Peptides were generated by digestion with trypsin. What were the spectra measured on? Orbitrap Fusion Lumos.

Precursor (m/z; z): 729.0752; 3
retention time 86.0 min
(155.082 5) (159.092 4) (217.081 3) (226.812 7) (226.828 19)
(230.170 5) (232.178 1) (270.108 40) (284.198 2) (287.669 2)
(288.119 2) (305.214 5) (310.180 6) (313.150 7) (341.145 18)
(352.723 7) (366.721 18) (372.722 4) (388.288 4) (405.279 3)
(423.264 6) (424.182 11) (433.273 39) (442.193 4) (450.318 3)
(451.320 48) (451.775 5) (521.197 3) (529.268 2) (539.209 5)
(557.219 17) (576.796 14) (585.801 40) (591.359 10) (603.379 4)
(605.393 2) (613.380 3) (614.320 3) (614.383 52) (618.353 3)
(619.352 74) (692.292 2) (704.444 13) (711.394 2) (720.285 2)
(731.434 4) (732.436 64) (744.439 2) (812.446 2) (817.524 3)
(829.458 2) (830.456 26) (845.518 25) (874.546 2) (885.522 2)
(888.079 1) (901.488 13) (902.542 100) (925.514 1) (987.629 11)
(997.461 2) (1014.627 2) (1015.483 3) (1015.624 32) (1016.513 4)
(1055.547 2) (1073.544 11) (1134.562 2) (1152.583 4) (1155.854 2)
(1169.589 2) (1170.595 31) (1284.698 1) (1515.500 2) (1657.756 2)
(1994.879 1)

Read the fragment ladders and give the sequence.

With a charge of 3+, the precursor at m/z 729.0752 amounts to 2184.204 Da as a neutral molecule.

Beginning at water plus a proton (19.018), read the y ions from the C-terminus:
y1 451.320: +432.302 = K(+304.21)
y2 614.383: +163.063 = Y
y4 830.456: +216.073 = a mass that would fit D + T, or E + S
y5 901.488: +71.032 = A
y6 1016.513: +115.025 = D
y7 1073.544: +57.031 = G
y8 1170.595: +97.051 = P
Mass difference, last y ion to MH+: 1014.62 = a stretch that the mass alone does not identify

b series | from N-terminus | start H+ (1.007):
b1 433.273: +432.266 = Q with the terminal +304.21
b2 619.352: +186.079 = W
b3 732.436: +113.084 = L/I
b4 845.518: +113.082 = L/I
b5 902.542: +57.024 = G
b6 1015.624: +113.082 = L/I

Reading, N- to C-terminus: [TMTpro]-QWLLGLPGDA[gap 216.073]YK[TMTpro] (unresolved stretches are given as masses). Mass does not tell L from I, so L stands for either.

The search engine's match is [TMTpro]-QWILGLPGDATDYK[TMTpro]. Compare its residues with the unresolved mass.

The gap of 216.073 is TD, calculated 216.075.
Calculated mass 2184.208 Da; observed 2184.204 Da.

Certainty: 99%
Ion assignments: internal PG (155.082), imm. W (159.092), internal TD (217.081), internal PGD (270.108), internal ILG (284.198), internal DAT (288.119), intact tag (305.214), internal PGDA (341.145), a1 (405.279), b1 (433.273), internal PGDAT (442.193), y1 (451.320), internal PGDATD (557.219), y8-H2O++ (576.796), y8++ (585.801), a2 (591.359), y2 (614.383), b2 (619.352), a3 (704.444), y3-H2O (711.394), b3 (732.436), y4-H2O (812.446), a4 (817.524), y4 (830.456), b4 (845.518), a5 (874.546), b5-NH3 (885.522), y5 (901.488), b5 (902.542), a6 (987.629), b6 (1015.624), y6 (1016.513), y7 (1073.544), y8-H2O (1152.583), y8 (1170.595)